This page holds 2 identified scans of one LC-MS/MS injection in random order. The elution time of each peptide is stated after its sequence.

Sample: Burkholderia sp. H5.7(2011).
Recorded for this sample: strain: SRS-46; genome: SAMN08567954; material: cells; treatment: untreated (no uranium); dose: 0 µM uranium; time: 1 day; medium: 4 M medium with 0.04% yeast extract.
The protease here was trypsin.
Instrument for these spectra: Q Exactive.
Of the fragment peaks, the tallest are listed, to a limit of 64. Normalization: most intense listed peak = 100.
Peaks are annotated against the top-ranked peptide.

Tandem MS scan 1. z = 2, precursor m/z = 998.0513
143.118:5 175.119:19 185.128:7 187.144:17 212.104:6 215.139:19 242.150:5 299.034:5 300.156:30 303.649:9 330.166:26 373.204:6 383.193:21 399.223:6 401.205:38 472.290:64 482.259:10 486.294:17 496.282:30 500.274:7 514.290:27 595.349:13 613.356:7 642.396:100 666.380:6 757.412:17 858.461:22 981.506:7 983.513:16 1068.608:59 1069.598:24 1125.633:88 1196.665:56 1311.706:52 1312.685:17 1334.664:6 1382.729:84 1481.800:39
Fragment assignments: y1+ +R (175.119); y4+ +PLS (472.290); y6+ +GI (642.396); y7+ +N[Deamidated] (757.412); y8+ +T (858.461); y10+ +PI (1068.608); y11+ +G (1125.633); y12+ +A (1196.665); y13+ +D (1311.706); y14+ +A (1382.729); y15+ +V (1481.800); b2+ +TL (215.139); b3+ +D (330.166); b4+ +A (401.205); b5+ +L (514.290); b6+ +V (613.356); b4-H2O+ (383.193); b5-H2O+ (496.282); b6-H2O+ (595.349); b7-H2O+ (666.380); a2+ (187.144); a5+ (486.294); AL internal (185.128); LDA internal (300.156); DALV internal (399.223)
Top candidate: TLDALVADAGPITN[Deamidated]GIPLSR (prob. 0.99)
RT: 49.8 min

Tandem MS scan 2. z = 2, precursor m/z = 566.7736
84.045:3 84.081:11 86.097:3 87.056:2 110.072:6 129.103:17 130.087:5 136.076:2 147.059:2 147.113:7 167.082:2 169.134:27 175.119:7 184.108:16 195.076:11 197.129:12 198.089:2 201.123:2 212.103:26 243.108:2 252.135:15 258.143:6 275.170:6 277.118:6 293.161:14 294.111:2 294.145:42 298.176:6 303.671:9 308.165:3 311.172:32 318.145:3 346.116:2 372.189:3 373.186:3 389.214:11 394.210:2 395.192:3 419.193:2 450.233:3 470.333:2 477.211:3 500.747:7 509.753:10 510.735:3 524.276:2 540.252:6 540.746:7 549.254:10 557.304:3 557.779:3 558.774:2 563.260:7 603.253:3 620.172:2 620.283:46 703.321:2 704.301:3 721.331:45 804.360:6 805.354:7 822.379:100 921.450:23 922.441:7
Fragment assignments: y1+ +K (147.113); y2+ +Q (275.170); y3+ +N (389.214); y4+ +C[Propionamide] (563.260); y5+ +G (620.283); y6+ +T (721.331); y7+ +T (822.379); y8+ +V (921.450); y9++ +P (509.753); b2+ +NP (212.103); b3+ +V (311.172); y1-H2O+ (129.103); y1-NH3+ (130.087); y2-NH3+ (258.143); y3-NH3+ (372.189); y5-NH3+ (603.253); y6-H2O+ (703.321); y6-NH3+ (704.301); y7-H2O+ (804.360); y7-NH3+ (805.354); y9-H2O++ (500.747); b2-NH3+ (195.076); b3-H2O+ (293.161); b3-NH3+ (294.145); b4-H2O+ (394.210); b4-NH3+ (395.192); a1+ (87.056); a2+ (184.108); PV-CO internal (169.134); PV internal (197.129); VT internal (201.123); NQ internal (243.108); PVT internal (298.176); GC[Propionamide]N internal (346.116); immonium Q-NH3 (84.045); immonium K-NH3 (84.081)
Top candidate: NPVTTGC[Propionamide]NQK (prob. 0.90)
RT: 17.9 min